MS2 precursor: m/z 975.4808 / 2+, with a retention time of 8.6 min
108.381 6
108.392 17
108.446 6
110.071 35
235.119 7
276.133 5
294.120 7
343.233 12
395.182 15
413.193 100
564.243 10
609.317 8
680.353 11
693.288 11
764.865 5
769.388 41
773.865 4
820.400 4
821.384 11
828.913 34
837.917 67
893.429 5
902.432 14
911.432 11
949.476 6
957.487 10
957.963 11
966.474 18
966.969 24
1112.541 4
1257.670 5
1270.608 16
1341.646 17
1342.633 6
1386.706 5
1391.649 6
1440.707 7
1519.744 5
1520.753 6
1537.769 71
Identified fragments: 564.243 -> y4; 693.288 -> y5; 821.384 -> y6; 949.476 -> y7; 1112.541 -> y8; 1270.608 -> y10; 1341.646 -> y11; 1440.707 -> y12; 1537.769 -> y13; 769.388 -> y13^2; 276.133 -> b2; 413.193 -> b3; 609.317 -> b5; 680.353 -> b6; 1257.670 -> b11; 1386.706 -> b12; 837.917 -> b14^2; 902.432 -> b15^2; 1519.744 -> y13-H2O; 1520.753 -> y13-NH3; 395.182 -> b3-H2O; 820.400 -> b8-H2O; 893.429 -> b15-H2O^2; 966.474 -> precursor-H2O^2; 966.969 -> precursor-NH3^2; 235.119 -> int HP; 110.071 -> imm(H)
Likeliest peptide: FQHPVAGTYKKEC(pam)NEK [0.70]

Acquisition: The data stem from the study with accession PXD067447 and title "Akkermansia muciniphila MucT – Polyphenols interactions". Origin (species): Akkermansia muciniphila ATCC BAA-835. Sample conditions: strain: MucT (ATCC BAA-835); material: cells; medium: basal medium; treatment: vehicle control; time: 12 h. The proteins were cleaved with trypsin. The instrument in this experiment was Orbitrap Exploris 480; ions were fragmented by HCD.